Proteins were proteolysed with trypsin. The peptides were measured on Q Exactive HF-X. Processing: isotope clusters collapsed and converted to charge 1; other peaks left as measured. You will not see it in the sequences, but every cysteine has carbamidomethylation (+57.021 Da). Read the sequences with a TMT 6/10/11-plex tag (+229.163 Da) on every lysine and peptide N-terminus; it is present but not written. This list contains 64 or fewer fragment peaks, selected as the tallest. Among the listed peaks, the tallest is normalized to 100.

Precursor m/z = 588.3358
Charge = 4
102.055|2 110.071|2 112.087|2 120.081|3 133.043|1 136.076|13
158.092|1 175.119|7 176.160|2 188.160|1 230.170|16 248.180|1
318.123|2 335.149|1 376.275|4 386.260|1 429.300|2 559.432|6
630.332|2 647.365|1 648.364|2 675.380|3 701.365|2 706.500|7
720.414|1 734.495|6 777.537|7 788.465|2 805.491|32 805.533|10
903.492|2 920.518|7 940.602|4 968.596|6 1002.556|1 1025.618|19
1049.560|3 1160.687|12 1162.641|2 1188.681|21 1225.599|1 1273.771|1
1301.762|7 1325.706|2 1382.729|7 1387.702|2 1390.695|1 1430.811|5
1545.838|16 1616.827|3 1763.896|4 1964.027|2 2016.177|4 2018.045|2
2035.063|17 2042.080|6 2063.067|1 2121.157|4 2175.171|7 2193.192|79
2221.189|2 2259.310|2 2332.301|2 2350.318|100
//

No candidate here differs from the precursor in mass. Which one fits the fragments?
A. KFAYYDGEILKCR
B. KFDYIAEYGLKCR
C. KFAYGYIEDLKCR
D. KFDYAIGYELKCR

Result: C, KFAYGYIEDLKCR. b and y ions matched: 11 for A, 8 for B, 19 for C and 8 for D.

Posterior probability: 0.99
Peaks accounted for: [(102.055, "immonium E"), (112.087, "immonium R-NH3"), (120.081, "immonium F"), (133.043, "immonium C(cam)"), (136.076, "immonium Y"), (158.092, "y1-NH3+"), (175.119, "y1+"), (230.170, "whole tag"), (318.123, "y2-NH3+"), (335.149, "y2+"), (559.432, "a1+"), (675.380, "y3-NH3+"), (706.500, "a2+"), (734.495, "b2+"), (777.537, "a3+"), (788.465, "y4-NH3+"), (805.491, "y4+"), (805.533, "b3+"), (903.492, "y5-NH3+"), (920.518, "y5+"), (940.602, "a4+"), (968.596, "b4+"), (1025.618, "b5+"), (1049.560, "y6+"), (1160.687, "a6+"), (1162.641, "y7+"), (1188.681, "b6+"), (1273.771, "a7+"), (1301.762, "b7+"), (1325.706, "y8+"), (1382.729, "y9+"), (1430.811, "b8+"), (1545.838, "b9+"), (1616.827, "y11+"), (1763.896, "y12+"), (2016.177, "b11+"), (2350.318, "parent+")]